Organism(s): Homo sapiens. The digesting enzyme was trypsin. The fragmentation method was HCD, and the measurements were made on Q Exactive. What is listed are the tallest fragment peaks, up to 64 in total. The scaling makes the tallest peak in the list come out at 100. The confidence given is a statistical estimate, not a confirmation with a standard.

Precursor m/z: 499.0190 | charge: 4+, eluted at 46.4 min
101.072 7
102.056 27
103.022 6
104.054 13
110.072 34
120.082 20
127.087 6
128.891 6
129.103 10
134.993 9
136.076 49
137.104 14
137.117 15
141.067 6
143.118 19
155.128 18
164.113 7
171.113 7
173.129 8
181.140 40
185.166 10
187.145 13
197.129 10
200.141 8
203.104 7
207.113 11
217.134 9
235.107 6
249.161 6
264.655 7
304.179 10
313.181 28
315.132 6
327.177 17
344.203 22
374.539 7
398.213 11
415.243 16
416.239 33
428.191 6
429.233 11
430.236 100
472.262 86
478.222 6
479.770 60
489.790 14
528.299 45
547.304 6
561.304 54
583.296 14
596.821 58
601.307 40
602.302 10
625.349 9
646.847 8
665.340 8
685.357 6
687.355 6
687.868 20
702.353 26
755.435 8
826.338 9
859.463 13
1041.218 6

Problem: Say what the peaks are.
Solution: 102.056 (Imm-E) | 110.072 (Imm-H) | 136.076 (Imm-Y) | 143.118 (internal AV-CO) | 164.113 (y(1)-NH3) | 171.113 (internal AV) | 181.140 (y(1)) | 197.129 (internal VP) | 207.113 (internal YA-CO) | 235.107 (internal YA) | 264.655 (b(4)(2+)) | 304.179 (b(5)-H2O(2+)) | 313.181 (b(5)(2+)) | 327.177 (y(2)-NH3) | 344.203 (y(2)) | 374.539 (b(9)(3+)) | 398.213 (b(10)(3+)) | 415.243 (y(3)) | 429.233 (b(3)) | 430.236 (b(7)(2+)) | 472.262 (y(4)) | 479.770 (b(8)(2+)) | 528.299 (b(4)) | 561.304 (b(9)(2+)) | 583.296 (y(5)-H2O) | 596.821 (b(10)(2+)) | 601.307 (y(5)) | 625.349 (b(5)) | 665.340 (internal PPHVYA) | 687.868 (b(12)-H2O(2+)) | 702.353 (y(6)) | 859.463 (b(7))

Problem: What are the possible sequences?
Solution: R(+6)HEVPPHVYAVTEGAYR(+6)
Est. probability: 0.99